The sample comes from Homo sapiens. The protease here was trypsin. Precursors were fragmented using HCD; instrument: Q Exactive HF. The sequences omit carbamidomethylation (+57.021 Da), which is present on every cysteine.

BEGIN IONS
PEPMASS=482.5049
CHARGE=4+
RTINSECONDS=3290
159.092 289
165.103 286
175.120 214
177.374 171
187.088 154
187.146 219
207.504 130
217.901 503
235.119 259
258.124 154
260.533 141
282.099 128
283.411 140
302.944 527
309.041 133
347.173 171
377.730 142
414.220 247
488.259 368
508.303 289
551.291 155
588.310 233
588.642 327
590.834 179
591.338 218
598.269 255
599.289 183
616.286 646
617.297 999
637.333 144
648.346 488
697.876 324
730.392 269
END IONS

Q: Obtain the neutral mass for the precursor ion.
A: A neutral mass of 1925.990 Da follows from (m/z − 1.00728) × 4.

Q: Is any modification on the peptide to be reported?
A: None to report.

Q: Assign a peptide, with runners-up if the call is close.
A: FQAWVDKWTKEHVPR (confidence 0.99)

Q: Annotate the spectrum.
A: Imm-W (159.09), y1 (175.12), b2-H2O (258.12), b3 (347.17), y4 (508.30), y13^3 (551.29), y9^2 (590.83), y9^2 M+1 (591.34), y5 (637.33), y10^2 (648.35), y11^2 (697.88)

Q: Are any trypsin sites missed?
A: Yes, 2; the enzyme did not cut after K7 and K10.

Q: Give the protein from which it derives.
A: Paired amphipathic helix protein Sin3a (SIN3A, Q96ST3), residues 1210 to 1224.

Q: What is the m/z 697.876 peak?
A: m/z 697.876 represents y11^2, namely the last 11 residues (VDKWTKEHVPR), charge 2+.